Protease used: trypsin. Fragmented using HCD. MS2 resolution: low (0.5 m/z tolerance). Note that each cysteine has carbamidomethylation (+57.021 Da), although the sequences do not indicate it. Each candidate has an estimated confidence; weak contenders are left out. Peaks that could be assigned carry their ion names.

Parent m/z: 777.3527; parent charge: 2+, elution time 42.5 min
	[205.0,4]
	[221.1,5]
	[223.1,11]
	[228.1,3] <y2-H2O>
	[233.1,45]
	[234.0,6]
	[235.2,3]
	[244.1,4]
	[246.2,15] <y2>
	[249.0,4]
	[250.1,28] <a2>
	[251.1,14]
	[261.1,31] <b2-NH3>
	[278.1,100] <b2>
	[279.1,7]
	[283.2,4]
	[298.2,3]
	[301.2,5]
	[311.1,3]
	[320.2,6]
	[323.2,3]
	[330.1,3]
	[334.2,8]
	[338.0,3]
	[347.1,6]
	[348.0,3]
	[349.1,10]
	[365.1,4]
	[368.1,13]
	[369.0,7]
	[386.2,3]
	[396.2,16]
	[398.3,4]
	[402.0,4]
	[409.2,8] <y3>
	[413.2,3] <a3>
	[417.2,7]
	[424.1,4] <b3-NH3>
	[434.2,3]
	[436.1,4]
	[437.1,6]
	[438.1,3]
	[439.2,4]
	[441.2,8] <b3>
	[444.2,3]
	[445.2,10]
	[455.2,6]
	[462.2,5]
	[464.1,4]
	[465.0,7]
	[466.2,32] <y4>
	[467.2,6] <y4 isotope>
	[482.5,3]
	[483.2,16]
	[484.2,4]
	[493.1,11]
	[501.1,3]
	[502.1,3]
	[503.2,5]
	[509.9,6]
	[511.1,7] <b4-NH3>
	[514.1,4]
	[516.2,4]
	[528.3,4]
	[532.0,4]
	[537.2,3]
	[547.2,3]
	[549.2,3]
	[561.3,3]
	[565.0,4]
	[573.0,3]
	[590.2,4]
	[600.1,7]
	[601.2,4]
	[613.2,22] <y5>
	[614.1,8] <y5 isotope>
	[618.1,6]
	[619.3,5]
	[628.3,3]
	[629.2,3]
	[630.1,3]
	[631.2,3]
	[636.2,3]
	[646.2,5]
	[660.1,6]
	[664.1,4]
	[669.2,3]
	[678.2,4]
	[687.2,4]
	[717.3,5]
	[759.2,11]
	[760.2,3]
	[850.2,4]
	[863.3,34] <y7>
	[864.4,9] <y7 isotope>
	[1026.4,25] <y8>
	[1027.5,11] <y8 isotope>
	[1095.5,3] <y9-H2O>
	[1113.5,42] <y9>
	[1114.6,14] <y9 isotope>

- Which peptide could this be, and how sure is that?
  YNYSYSYFGYVK
Estimated confidence: very high

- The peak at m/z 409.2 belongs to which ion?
  It is y3 at m/z 409.2: the last 3 residues (YVK), charge 1+.

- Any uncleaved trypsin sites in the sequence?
  There are none.

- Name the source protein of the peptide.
  Putative lipoprotein YvcA (yvcA, O06965), residues 179 to 190.